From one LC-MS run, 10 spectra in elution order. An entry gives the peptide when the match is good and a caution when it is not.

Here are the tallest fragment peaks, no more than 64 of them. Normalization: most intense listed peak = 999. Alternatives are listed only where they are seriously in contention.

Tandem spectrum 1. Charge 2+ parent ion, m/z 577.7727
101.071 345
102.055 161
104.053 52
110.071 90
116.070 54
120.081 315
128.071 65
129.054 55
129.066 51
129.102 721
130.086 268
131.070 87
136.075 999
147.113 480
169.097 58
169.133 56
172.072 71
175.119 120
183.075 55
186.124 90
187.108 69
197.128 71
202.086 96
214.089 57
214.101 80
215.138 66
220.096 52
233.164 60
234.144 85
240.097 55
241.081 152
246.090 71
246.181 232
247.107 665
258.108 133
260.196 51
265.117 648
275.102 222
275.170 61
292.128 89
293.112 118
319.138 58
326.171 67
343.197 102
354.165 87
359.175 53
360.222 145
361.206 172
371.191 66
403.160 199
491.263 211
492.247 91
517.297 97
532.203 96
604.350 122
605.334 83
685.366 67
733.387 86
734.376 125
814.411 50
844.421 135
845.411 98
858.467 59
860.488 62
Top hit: EYQELMN(+0.98)VK
Reliability: likely
Not ruled out: EYQELMNVK picked at isotope +1 [unlikely]
The 1 Da shift has two readings: isotope or deamidation.
Peak identities for the first candidate:
101.071 345 Q immonium
102.055 161 a1
104.053 52 M immonium
110.071 90 n/a
116.070 54 n/a
120.081 315 n/a
128.071 65 n/a
129.054 55 n/a
129.066 51 n/a
129.102 721 y1-H2O
130.086 268 y1-NH3
131.070 87 n/a
136.075 999 Y immonium
147.113 480 y1
169.097 58 n/a
169.133 56 n/a
172.072 71 n/a
175.119 120 n/a
183.075 55 n/a
186.124 90 n/a
187.108 69 n/a
197.128 71 n/a
202.086 96 n/a
214.089 57 n/a
214.101 80 n/a
215.138 66 n/a
220.096 52 n/a
233.164 60 n/a
234.144 85 n/a
240.097 55 int. QE-H2O
241.081 152 n/a
246.090 71 n/a
246.181 232 y2
247.107 665 n/a
258.108 133 int. QE
260.196 51 n/a
265.117 648 a2
275.102 222 b2-H2O
275.170 61 n/a
292.128 89 int. YQ
293.112 118 b2
319.138 58 n/a
326.171 67 n/a
343.197 102 y3-H2O
354.165 87 n/a
359.175 53 y6-NH3^2
360.222 145 n/a
361.206 172 y3
371.191 66 int. QEL
403.160 199 b3-H2O
491.263 211 n/a
492.247 91 y4
517.297 97 n/a
532.203 96 b4-H2O
604.350 122 n/a
605.334 83 y5
685.366 67 n/a
733.387 86 n/a
734.376 125 y6
814.411 50 n/a
844.421 135 y7-H2O
845.411 98 y7-NH3
858.467 59 n/a
860.488 62 n/a

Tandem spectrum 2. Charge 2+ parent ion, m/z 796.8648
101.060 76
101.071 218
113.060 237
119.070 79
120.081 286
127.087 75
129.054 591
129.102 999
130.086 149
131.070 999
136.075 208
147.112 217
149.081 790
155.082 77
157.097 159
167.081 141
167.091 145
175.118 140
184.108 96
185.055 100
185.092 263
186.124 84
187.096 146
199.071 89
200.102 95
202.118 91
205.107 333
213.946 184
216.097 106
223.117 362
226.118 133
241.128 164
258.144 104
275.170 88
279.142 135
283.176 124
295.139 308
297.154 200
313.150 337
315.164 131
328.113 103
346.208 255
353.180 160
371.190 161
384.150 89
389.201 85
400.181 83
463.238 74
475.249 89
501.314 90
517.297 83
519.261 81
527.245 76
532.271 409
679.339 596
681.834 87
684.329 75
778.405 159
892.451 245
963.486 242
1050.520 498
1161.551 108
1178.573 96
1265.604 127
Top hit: DDPSQSANVFGEAQK
Reliability: likely
Peak identities:
101.060 76 n/a
101.071 218 Q immonium
113.060 237 n/a
119.070 79 n/a
120.081 286 F immonium
127.087 75 n/a
129.054 591 n/a
129.102 999 y1-H2O
130.086 149 y1-NH3
131.070 999 n/a
136.075 208 n/a
147.112 217 y1
149.081 790 n/a
155.082 77 n/a
157.097 159 n/a
167.081 141 n/a
167.091 145 n/a
175.118 140 n/a
184.108 96 n/a
185.055 100 n/a
185.092 263 n/a
186.124 84 n/a
187.096 146 n/a
199.071 89 n/a
200.102 95 n/a
202.118 91 n/a
205.107 333 n/a
213.946 184 n/a
216.097 106 n/a
223.117 362 n/a
226.118 133 n/a
241.128 164 n/a
258.144 104 y2-NH3
275.170 88 y2
279.142 135 n/a
283.176 124 n/a
295.139 308 int. PSQ-H2O
297.154 200 n/a
313.150 337 int. PSQ
315.164 131 n/a
328.113 103 b3
346.208 255 y3
353.180 160 n/a
371.190 161 n/a
384.150 89 n/a
389.201 85 n/a
400.181 83 int. PSQS
463.238 74 n/a
475.249 89 y4
501.314 90 n/a
517.297 83 n/a
519.261 81 n/a
527.245 76 n/a
532.271 409 y5
679.339 596 y6
681.834 87 y13^2
684.329 75 n/a
778.405 159 y7
892.451 245 y8
963.486 242 y9
1050.520 498 y10
1161.551 108 y11-NH3
1178.573 96 y11
1265.604 127 y12

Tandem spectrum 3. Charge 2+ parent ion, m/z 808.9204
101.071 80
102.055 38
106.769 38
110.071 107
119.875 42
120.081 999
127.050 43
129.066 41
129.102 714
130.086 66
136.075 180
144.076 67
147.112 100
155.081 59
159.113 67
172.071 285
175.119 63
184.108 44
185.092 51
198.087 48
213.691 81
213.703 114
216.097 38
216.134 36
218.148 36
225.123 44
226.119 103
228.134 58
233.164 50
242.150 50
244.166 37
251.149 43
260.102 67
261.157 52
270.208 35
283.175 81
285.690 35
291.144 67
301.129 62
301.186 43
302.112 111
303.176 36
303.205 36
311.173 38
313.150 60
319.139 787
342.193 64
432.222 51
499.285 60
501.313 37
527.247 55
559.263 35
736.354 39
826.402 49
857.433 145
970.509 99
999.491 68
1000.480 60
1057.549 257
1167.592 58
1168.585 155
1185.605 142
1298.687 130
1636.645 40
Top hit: NGFIQSLKDDPSVS(-18.01)K
Reliability: unlikely
Not ruled out: NGFIQSLKDDPS(-18.01)VSK [unlikely]; NGFIQSLKD(-18.01)DPSVSK [unlikely]; NGFIQSLKDD(-18.01)PSVSK [unlikely]
Positional isomers that this scan does not fully resolve.
Peak identities for the first candidate:
101.071 80 Q immonium
102.055 38 n/a
106.769 38 n/a
110.071 107 n/a
119.875 42 n/a
120.081 999 F immonium
127.050 43 n/a
129.066 41 n/a
129.102 714 y1-H2O
130.086 66 y1-NH3
136.075 180 n/a
144.076 67 a2
147.112 100 y1
155.081 59 n/a
159.113 67 n/a
172.071 285 b2
175.119 63 n/a
184.108 44 n/a
185.092 51 int. PS
198.087 48 int. QS-H2O
213.691 81 n/a
213.703 114 n/a
216.097 38 int. QS
216.134 36 y2
218.148 36 n/a
225.123 44 n/a
226.119 103 n/a
228.134 58 n/a
233.164 50 int. FI-CO
242.150 50 int. IQ
244.166 37 n/a
251.149 43 n/a
260.102 67 n/a
261.157 52 int. FI
270.208 35 n/a
283.175 81 n/a
285.690 35 n/a
291.144 67 a3
301.129 62 b3-H2O
301.186 43 n/a
302.112 111 b3-NH3
303.176 36 n/a
303.205 36 n/a
311.173 38 n/a
313.150 60 n/a
319.139 787 b3
342.193 64 n/a
432.222 51 b4
499.285 60 y5
501.313 37 n/a
527.247 55 n/a
559.263 35 n/a
736.354 39 n/a
826.402 49 n/a
857.433 145 y8
970.509 99 y9
999.491 68 n/a
1000.480 60 n/a
1057.549 257 y10
1167.592 58 y11-H2O
1168.585 155 y11-NH3
1185.605 142 y11
1298.687 130 y12
1636.645 40 n/a

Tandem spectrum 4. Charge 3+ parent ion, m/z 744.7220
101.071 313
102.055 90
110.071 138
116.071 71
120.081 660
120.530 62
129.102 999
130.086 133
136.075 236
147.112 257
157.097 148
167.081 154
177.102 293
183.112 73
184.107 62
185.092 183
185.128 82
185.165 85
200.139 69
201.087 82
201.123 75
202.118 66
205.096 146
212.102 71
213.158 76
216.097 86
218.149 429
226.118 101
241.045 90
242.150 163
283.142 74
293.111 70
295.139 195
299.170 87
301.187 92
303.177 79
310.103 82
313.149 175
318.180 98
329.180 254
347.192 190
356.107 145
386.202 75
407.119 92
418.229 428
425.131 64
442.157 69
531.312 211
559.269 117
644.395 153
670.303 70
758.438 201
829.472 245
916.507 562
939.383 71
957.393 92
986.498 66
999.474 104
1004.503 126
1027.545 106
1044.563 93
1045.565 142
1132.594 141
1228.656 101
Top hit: GFIQSLKDDPSQSANLLAEAK
Reliability: confident
Formula: C97H158N26O34 | Matched intensity: 75% | Bond coverage: 13 of 20 | Peptide ends: one end was not made by the enzyme
Peak identities:
101.071 313 Q immonium
102.055 90 E immonium
110.071 138 n/a
116.071 71 n/a
120.081 660 F immonium
120.530 62 n/a
129.102 999 y1-H2O
130.086 133 y1-NH3
136.075 236 n/a
147.112 257 y1
157.097 148 int. PS-CO
167.081 154 int. PS-H2O
177.102 293 a2
183.112 73 n/a
184.107 62 n/a
185.092 183 int. PS
185.128 82 int. LA
185.165 85 n/a
200.139 69 y2-H2O
201.087 82 int. AE
201.123 75 y2-NH3
202.118 66 n/a
205.096 146 b2
212.102 71 n/a
213.158 76 n/a
216.097 86 int. QS
218.149 429 y2
226.118 101 n/a
241.045 90 n/a
242.150 163 int. IQ
283.142 74 n/a
293.111 70 n/a
295.139 195 int. PSQ-H2O
299.170 87 int. ANL
301.187 92 n/a
303.177 79 n/a
310.103 82 n/a
313.149 175 int. PSQ
318.180 98 b3
329.180 254 y3-H2O
347.192 190 y3
356.107 145 n/a
386.202 75 int. SANL
407.119 92 n/a
418.229 428 y4
425.131 64 n/a
442.157 69 n/a
531.312 211 y5
559.269 117 n/a
644.395 153 y6
670.303 70 n/a
758.438 201 y7
829.472 245 y8
916.507 562 y9
939.383 71 n/a
957.393 92 n/a
986.498 66 b9-H2O
999.474 104 n/a
1004.503 126 b9
1027.545 106 y10-NH3
1044.563 93 y10
1045.565 142 n/a
1132.594 141 n/a
1228.656 101 y12

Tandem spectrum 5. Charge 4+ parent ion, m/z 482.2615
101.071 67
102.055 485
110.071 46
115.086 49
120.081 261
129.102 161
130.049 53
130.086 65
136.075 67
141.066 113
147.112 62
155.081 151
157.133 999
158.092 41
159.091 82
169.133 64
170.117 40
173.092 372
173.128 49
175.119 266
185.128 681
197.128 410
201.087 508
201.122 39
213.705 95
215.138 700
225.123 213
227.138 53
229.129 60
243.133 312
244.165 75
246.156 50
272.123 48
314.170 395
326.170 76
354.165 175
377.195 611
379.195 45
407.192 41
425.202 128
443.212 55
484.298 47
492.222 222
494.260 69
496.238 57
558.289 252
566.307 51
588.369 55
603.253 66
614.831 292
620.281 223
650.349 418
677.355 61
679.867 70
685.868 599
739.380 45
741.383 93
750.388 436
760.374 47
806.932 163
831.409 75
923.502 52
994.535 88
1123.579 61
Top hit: LAELEE(-18.01)ALQKAKQDMAR
Reliability: likely
Not ruled out: LAELE(-18.01)EALQKAKQDMAR [unlikely]
Positional isomers that this scan does not fully resolve.
Peak identities for the first candidate:
101.071 67 Q immonium
102.055 485 E immonium
110.071 46 n/a
115.086 49 n/a
120.081 261 n/a
129.102 161 n/a
130.049 53 n/a
130.086 65 n/a
136.075 67 n/a
141.066 113 n/a
147.112 62 n/a
155.081 151 n/a
157.133 999 a2
158.092 41 y1-NH3
159.091 82 n/a
169.133 64 n/a
170.117 40 n/a
173.092 372 int. AE-CO
173.128 49 n/a
175.119 266 y1
185.128 681 b2
197.128 410 n/a
201.087 508 int. AE
201.122 39 n/a
213.705 95 n/a
215.138 700 int. EL-CO
225.123 213 int. EL-H2O
227.138 53 n/a
229.129 60 y2-NH3
243.133 312 int. EL
244.165 75 n/a
246.156 50 y2
272.123 48 n/a
314.170 395 b3
326.170 76 n/a
354.165 175 int. LEE(-18.01)
377.195 611 y3
379.195 45 n/a
407.192 41 n/a
425.202 128 int. LEE(-18.01)A
443.212 55 int. AELE
484.298 47 n/a
492.222 222 y4
494.260 69 n/a
496.238 57 n/a
558.289 252 n/a
566.307 51 n/a
588.369 55 n/a
603.253 66 y5-NH3
614.831 292 n/a
620.281 223 y5
650.349 418 n/a
677.355 61 y12-NH3^2
679.867 70 n/a
685.868 599 y12^2
739.380 45 n/a
741.383 93 y13-H2O^2
750.388 436 y13^2
760.374 47 n/a
806.932 163 y14^2
831.409 75 n/a
923.502 52 n/a
994.535 88 n/a
1123.579 61 n/a

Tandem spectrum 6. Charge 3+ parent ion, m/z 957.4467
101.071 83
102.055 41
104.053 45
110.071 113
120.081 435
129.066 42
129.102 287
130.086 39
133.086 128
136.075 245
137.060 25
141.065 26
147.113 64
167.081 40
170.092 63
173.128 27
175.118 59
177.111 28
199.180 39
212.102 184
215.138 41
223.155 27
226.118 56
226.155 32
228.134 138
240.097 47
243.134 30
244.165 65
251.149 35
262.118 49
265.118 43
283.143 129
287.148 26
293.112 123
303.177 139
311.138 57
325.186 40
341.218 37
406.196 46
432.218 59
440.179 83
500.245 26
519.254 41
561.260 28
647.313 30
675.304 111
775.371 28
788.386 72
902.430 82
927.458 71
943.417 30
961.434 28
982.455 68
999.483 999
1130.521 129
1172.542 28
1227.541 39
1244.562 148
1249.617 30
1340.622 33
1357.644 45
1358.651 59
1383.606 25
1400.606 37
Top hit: FNK(+42.01)DQQSAFYEILNMPNLNEEQR
Reliability: probable
Formula: C125H188N34O42S | Matched intensity: 74% | Bond coverage: 14 of 22
Peak identities:
101.071 83 Q immonium
102.055 41 E immonium
104.053 45 M immonium
110.071 113 n/a
120.081 435 F immonium
129.066 42 n/a
129.102 287 n/a
130.086 39 n/a
133.086 128 n/a
136.075 245 Y immonium
137.060 25 n/a
141.065 26 n/a
147.113 64 n/a
167.081 40 n/a
170.092 63 n/a
173.128 27 n/a
175.118 59 y1
177.111 28 n/a
199.180 39 n/a
212.102 184 int. PN
215.138 41 int. EI-CO
223.155 27 n/a
226.118 56 n/a
226.155 32 n/a
228.134 138 int. LN
240.097 47 n/a
243.134 30 int. EI
244.165 65 n/a
251.149 35 n/a
262.118 49 b2
265.118 43 int. YE-CO
283.143 129 int. FY-CO
287.148 26 n/a
293.112 123 int. YE
303.177 139 y2
311.138 57 int. FY
325.186 40 int. PNL
341.218 37 int. ILN
406.196 46 int. YEI
432.218 59 b3
440.179 83 int. FYE
500.245 26 y8^2
519.254 41 n/a
561.260 28 y4
647.313 30 a5
675.304 111 b5
775.371 28 n/a
788.386 72 y6
902.430 82 y7
927.458 71 n/a
943.417 30 b8-H2O
961.434 28 b8
982.455 68 y8-NH3
999.483 999 y8
1130.521 129 y9
1172.542 28 n/a
1227.541 39 y10-NH3
1244.562 148 y10
1249.617 30 n/a
1340.622 33 y11-NH3
1357.644 45 y11
1358.651 59 y11 iso1
1383.606 25 n/a
1400.606 37 b11

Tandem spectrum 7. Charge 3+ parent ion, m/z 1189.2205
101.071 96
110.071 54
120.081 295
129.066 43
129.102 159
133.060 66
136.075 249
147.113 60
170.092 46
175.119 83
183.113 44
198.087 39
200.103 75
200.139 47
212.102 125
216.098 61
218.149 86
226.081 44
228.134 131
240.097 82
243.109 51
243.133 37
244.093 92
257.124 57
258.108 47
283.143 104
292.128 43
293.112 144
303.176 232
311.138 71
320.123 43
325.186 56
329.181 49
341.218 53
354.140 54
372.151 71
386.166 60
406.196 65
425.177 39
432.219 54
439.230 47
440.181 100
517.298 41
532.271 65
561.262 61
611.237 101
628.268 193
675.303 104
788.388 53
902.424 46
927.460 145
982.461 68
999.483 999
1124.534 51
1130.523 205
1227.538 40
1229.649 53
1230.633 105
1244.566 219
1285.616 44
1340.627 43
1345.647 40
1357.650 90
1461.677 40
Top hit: unidentified

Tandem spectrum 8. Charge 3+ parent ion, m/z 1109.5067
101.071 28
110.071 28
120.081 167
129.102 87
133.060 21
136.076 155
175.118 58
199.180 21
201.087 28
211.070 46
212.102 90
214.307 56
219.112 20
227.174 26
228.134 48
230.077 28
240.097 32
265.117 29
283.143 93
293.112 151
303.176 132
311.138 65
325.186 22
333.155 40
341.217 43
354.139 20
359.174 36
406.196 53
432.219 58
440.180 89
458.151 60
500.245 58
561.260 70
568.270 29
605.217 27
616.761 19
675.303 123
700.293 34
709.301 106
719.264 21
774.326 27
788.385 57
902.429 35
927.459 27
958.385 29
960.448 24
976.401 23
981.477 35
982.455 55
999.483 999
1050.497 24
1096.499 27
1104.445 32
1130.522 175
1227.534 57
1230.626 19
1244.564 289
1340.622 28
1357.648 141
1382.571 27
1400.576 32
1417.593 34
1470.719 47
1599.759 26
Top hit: (+43.01)-ADNNFNKEQQNAFYEILNMPNLNEEQR
Reliability: probable
Formula: C141H212N42O50S | Matched intensity: 85% | Bond coverage: 16 of 26
Peak identities:
101.071 28 Q immonium
110.071 28 n/a
120.081 167 F immonium
129.102 87 n/a
133.060 21 n/a
136.076 155 Y immonium
175.118 58 y1
199.180 21 int. IL-CO
201.087 28 n/a
211.070 46 n/a
212.102 90 int. PN
214.307 56 n/a
219.112 20 int. AF
227.174 26 int. IL
228.134 48 int. LN
230.077 28 b2
240.097 32 n/a
265.117 29 int. YE-CO
283.143 93 int. FY-CO
293.112 151 int. YE
303.176 132 y2
311.138 65 int. FY
325.186 22 int. PNL
333.155 40 int. NAF
341.217 43 int. ILN
354.139 20 n/a
359.174 36 int. LNM
406.196 53 int. YEI
432.219 58 y3
440.180 89 int. FYE
458.151 60 n/a
500.245 58 y8^2
561.260 70 y4
568.270 29 int. PNLNE
605.217 27 n/a
616.761 19 b10^2
675.303 123 y5
700.293 34 n/a
709.301 106 b12^2
719.264 21 n/a
774.326 27 b13-NH3^2
788.385 57 y6
902.429 35 y7
927.459 27 n/a
958.385 29 n/a
960.448 24 n/a
976.401 23 b8
981.477 35 y8-H2O
982.455 55 y8-NH3
999.483 999 y8
1050.497 24 n/a
1096.499 27 n/a
1104.445 32 n/a
1130.522 175 y9
1227.534 57 y10-NH3
1230.626 19 n/a
1244.564 289 y10
1340.622 28 y11-NH3
1357.648 141 y11
1382.571 27 n/a
1400.576 32 b12-NH3
1417.593 34 b12
1470.719 47 y12
1599.759 26 n/a

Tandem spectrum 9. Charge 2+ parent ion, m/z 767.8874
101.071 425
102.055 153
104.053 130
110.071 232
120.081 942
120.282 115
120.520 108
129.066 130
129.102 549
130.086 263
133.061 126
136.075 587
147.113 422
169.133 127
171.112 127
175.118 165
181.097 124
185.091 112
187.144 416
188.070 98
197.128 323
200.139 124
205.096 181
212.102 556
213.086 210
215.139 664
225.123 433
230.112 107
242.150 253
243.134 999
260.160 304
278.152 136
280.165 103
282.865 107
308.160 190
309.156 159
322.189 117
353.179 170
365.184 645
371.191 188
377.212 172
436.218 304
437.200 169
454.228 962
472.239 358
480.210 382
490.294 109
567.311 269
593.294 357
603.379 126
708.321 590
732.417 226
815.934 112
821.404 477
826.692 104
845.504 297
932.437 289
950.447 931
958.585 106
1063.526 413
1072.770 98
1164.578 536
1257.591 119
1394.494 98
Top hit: (+27.99)-TLQTLEIDLDSMK
Reliability: probable
Formula: C65H111N15O25S | Matched intensity: 62% | Bond coverage: 11 of 12
Peak identities:
101.071 425 Q immonium
102.055 153 a1
104.053 130 M immonium
110.071 232 n/a
120.081 942 n/a
120.282 115 n/a
120.520 108 n/a
129.066 130 n/a
129.102 549 y1-H2O
130.086 263 y1-NH3
133.061 126 n/a
136.075 587 n/a
147.113 422 y1
169.133 127 n/a
171.112 127 n/a
175.118 165 n/a
181.097 124 n/a
185.091 112 n/a
187.144 416 n/a
188.070 98 n/a
197.128 323 n/a
200.139 124 n/a
205.096 181 n/a
212.102 556 int. QT-H2O
213.086 210 n/a
215.139 664 a2
225.123 433 b2-H2O
230.112 107 int. QT
242.150 253 int. LQ
243.134 999 b2
260.160 304 n/a
278.152 136 y2
280.165 103 n/a
282.865 107 n/a
308.160 190 n/a
309.156 159 n/a
322.189 117 n/a
353.179 170 b3-H2O
365.184 645 y3
371.191 188 b3
377.212 172 n/a
436.218 304 n/a
437.200 169 n/a
454.228 962 b4-H2O
472.239 358 b4
480.210 382 y4
490.294 109 n/a
567.311 269 b5-H2O
593.294 357 y5
603.379 126 n/a
708.321 590 y6
732.417 226 n/a
815.934 112 n/a
821.404 477 y7
826.692 104 n/a
845.504 297 n/a
932.437 289 y8-H2O
950.447 931 y8
958.585 106 n/a
1063.526 413 y9
1072.770 98 n/a
1164.578 536 y10
1257.591 119 n/a
1394.494 98 n/a

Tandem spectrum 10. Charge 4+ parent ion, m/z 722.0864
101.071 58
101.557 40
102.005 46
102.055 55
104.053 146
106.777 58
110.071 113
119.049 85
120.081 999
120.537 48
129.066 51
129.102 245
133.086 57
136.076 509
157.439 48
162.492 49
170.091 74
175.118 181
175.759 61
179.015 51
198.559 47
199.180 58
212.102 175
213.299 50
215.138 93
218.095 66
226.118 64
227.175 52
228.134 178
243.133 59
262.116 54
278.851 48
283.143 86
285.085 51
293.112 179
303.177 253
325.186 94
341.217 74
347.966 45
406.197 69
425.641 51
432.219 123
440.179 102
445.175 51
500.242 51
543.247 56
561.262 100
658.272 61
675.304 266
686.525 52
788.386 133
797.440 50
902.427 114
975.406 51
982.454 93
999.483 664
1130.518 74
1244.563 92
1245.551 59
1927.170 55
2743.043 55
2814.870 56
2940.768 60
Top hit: FNKEQQNAFYEILNM(+15.99)PNLNEEQR
Reliability: probable
Formula: C125H189N35O42S | Matched intensity: 70% | Bond coverage: 9 of 22 | Peptide ends: one end was not made by the enzyme
Peak identities:
101.071 58 Q immonium
101.557 40 n/a
102.005 46 n/a
102.055 55 E immonium
104.053 146 M immonium
106.777 58 n/a
110.071 113 n/a
119.049 85 n/a
120.081 999 F immonium
120.537 48 n/a
129.066 51 n/a
129.102 245 n/a
133.086 57 n/a
136.076 509 Y immonium
157.439 48 n/a
162.492 49 n/a
170.091 74 n/a
175.118 181 y1
175.759 61 n/a
179.015 51 n/a
198.559 47 n/a
199.180 58 int. IL-CO
212.102 175 int. PN
213.299 50 n/a
215.138 93 int. EI-CO
218.095 66 n/a
226.118 64 n/a
227.175 52 int. IL
228.134 178 int. LN
243.133 59 int. EI
262.116 54 b2
278.851 48 n/a
283.143 86 n/a
285.085 51 n/a
293.112 179 int. YE
303.177 253 y2
325.186 94 int. PNL
341.217 74 int. ILN
347.966 45 n/a
406.197 69 int. YEI
425.641 51 n/a
432.219 123 y3
440.179 102 int. FYE
445.175 51 n/a
500.242 51 y8^2
543.247 56 y4-H2O
561.262 100 y4
658.272 61 y5-NH3
675.304 266 y5
686.525 52 n/a
788.386 133 y6
797.440 50 n/a
902.427 114 y7
975.406 51 n/a
982.454 93 y8-NH3
999.483 664 y8
1130.518 74 n/a
1244.563 92 n/a
1245.551 59 n/a
1927.170 55 n/a
2743.043 55 n/a
2814.870 56 n/a
2940.768 60 n/a

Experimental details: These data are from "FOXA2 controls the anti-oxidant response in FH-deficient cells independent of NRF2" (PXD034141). The sample derives from Mus musculus. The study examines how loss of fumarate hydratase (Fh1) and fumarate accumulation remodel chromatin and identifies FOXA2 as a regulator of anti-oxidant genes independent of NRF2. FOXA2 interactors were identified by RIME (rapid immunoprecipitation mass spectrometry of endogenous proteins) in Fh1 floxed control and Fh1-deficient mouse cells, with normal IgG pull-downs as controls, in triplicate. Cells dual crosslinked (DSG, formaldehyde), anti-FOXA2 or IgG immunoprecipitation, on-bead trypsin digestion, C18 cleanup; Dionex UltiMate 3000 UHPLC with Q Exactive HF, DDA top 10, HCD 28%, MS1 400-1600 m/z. Experimental condition: strain: Fh1-/- clone 1 cell line; material: cells; genotype: Fh1 knockout; time: 48 hours culture; extract: RIME immunoprecipitation, on-bead tryptic digest. Cleaved with trypsin. Acquisition: HCD on Q Exactive HF.